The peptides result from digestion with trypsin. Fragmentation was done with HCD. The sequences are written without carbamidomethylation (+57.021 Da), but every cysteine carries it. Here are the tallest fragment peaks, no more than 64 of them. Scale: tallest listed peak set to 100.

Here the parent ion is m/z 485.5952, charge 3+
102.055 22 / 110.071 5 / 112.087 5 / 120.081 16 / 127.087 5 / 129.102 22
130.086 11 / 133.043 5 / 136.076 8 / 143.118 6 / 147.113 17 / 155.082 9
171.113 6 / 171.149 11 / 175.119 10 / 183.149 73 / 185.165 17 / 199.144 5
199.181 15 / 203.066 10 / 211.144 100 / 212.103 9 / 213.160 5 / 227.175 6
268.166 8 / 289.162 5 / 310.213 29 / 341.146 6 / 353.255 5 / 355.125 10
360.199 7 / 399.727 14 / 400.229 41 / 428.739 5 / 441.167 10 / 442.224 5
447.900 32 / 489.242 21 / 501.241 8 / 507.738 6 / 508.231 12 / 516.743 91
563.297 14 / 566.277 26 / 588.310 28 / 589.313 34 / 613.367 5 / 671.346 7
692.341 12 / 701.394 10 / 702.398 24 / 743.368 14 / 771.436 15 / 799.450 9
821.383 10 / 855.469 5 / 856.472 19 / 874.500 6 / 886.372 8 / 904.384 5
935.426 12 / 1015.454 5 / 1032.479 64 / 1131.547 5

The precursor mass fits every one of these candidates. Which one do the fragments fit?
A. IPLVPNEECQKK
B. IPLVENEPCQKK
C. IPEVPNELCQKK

IPLVPNEECQKK, candidate A. b and y ions matched in the spectrum: 11 for A, 8 for B and 4 for C.

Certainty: very strong, 99%
Peak identities: 102.06 E immonium; 129.10 y1-H2O; 130.09 y1-NH3; 133.04 C(cam) immonium; 147.11 y1; 183.15 a2; 185.17 LV-CO internal; 211.14 b2; 212.10 PN internal; 213.16 LV internal; 310.21 PLV internal; 341.15 PNE internal; 447.90 y11³⁺; 507.74 y8-H2O²⁺; 508.23 y8-NH3²⁺; 516.74 y8²⁺; 563.30 y4; 566.28 y9²⁺; 671.35 y11²⁺; 692.34 y5; 821.38 y6; 935.43 y7; 1015.45 y8-NH3; 1032.48 y8; 1131.55 y9